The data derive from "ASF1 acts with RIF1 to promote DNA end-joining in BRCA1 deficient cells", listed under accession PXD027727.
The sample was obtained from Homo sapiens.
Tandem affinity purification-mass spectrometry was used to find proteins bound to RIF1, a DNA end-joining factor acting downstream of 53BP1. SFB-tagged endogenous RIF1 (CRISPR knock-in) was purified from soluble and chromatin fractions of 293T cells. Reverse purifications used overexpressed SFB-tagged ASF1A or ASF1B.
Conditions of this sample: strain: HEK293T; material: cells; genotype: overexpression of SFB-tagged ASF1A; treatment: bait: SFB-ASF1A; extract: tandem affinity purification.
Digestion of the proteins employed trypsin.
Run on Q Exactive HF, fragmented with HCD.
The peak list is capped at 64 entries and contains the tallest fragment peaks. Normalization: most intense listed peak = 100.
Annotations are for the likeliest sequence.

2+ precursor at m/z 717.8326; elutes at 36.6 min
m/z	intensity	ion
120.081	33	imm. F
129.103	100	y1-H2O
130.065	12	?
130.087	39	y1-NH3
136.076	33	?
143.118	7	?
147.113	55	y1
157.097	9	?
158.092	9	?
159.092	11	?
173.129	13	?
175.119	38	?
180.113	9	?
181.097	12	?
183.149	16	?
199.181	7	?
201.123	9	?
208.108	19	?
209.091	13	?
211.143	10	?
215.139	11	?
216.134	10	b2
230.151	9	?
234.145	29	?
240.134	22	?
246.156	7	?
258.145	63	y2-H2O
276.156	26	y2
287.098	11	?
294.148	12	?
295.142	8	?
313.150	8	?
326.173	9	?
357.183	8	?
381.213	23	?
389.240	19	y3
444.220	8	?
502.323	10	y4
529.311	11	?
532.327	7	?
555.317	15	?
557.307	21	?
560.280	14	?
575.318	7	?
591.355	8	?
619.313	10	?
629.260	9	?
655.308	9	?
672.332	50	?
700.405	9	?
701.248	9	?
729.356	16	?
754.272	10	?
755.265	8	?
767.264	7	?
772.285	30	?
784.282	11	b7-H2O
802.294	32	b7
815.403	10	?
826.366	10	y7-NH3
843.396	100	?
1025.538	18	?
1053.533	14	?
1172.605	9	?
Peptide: KSFNDDAMLIEK plus an aluminium ion in place of three protons (+23.958 Da), site not determined [highly likely, 90%]
Neutral mass: 1433.651 Da